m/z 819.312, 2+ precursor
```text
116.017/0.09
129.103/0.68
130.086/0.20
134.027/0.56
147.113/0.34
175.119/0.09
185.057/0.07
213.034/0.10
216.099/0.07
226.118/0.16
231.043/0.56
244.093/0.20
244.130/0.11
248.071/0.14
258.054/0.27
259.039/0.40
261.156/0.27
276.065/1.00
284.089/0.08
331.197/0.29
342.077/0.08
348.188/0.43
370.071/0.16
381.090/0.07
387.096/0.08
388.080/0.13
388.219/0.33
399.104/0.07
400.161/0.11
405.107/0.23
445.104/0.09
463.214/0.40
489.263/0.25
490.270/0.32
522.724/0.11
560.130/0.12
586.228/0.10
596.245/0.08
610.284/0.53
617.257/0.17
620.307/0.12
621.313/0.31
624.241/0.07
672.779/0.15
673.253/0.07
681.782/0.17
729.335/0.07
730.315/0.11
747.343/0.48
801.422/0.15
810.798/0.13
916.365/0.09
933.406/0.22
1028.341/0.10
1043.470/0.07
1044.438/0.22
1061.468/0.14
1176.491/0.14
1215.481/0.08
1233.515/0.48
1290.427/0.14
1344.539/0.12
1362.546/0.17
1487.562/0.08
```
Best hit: C(cam)N(deam)EGDQDAHFDSNK (99%)
PTMs: carbamidomethylation on C1 and deamidation on N2 | Elemental formula: C64H92N20O29S | Calculated mass: 1636.6060 Da | Matched intensity: 66% | Bond coverage: 11 of 13 | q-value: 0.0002 | Source protein: Chitin-binding type-2 domain-containing protein (ule-1, O01780) | Organism: Caenorhabditis elegans
Peak annotations: 147.113 y1; 261.156 y2; 348.188 y3; 463.214 y4; 610.284 y5; 747.343 y6; 933.406 y8; 1061.468 y9; 1176.491 y10; 1233.515 y11; 617.257 y11(2+); 1362.546 y12; 681.782 y12(2+); 276.065 b2; 405.107 b3; 1028.341 b9; 1290.427 b11; 129.103 y1-H2O; 130.086 y1-NH3; 244.130 y2-NH3; 729.335 y6-H2O; 730.315 y6-NH3; 1044.438 y9-NH3; 522.724 y9-NH3(2+); 1344.539 y12-H2O; 672.779 y12-H2O(2+); 258.054 b2-H2O; 259.039 b2-NH3; 387.096 b3-H2O; 388.080 b3-NH3; 445.104 b4-NH3; 560.130 b5-NH3; 248.071 a2; 810.798 prec-NH3(2+); 216.099 int(DQ-CO); 244.093 int(DQ); 400.161 int(HFD)

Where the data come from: Species in the dataset: Caenorhabditis elegans and Homo sapiens. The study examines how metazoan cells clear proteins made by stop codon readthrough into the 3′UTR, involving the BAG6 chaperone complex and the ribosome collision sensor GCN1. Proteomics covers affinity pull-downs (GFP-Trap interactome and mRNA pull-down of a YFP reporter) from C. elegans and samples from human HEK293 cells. The peptides result from digestion with trypsin. The instrument in this experiment was Q Exactive HF; ions were fragmented by HCD.